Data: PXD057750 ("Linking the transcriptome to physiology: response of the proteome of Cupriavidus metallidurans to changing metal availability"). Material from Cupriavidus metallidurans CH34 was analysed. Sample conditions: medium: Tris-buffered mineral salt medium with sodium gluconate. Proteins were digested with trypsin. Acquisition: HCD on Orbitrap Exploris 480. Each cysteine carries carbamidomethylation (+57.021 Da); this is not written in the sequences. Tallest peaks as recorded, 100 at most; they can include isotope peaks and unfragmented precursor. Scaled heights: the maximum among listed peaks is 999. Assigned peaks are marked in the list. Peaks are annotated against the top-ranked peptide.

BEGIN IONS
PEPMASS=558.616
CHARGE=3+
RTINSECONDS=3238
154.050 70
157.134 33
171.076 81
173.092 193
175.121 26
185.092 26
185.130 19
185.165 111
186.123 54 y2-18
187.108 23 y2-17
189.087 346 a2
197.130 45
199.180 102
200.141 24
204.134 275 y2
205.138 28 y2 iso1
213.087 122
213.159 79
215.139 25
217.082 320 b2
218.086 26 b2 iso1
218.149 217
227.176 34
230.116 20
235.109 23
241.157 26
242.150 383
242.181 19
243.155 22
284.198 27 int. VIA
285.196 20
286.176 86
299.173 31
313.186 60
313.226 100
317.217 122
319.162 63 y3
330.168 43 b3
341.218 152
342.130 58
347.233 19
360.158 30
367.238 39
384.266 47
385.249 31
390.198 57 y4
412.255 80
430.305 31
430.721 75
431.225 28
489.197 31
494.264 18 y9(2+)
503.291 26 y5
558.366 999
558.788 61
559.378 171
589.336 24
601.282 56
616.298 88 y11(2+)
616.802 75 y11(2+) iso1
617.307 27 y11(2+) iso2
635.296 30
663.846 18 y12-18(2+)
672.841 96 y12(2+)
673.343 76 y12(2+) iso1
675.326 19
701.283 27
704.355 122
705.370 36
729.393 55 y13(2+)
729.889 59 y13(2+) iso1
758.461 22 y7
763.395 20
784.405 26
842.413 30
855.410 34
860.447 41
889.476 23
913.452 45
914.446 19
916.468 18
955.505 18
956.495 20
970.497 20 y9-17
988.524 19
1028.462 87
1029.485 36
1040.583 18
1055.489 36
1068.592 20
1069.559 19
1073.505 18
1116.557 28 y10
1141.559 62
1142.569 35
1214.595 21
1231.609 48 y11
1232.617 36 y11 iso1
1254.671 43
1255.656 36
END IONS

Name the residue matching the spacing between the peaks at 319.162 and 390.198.
Gap of 71.036 observed, consistent with residue mass 71.037 for alanine (A).

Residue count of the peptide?
15 residues long.

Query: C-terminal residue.
K = lysine.

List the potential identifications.
#1 SELLDENDRVIADGK	firm, 99%

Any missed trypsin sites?
Missed cleavage count: 1; located after R9.

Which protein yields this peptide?
DNA-directed RNA polymerase subunit beta' (rpoC, Q1LI21), residues 1289 to 1303.

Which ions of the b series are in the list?
b2 and b3.

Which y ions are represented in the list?
y2, y3, y4, y5, y7, y9, y10, y11, y12 and y13.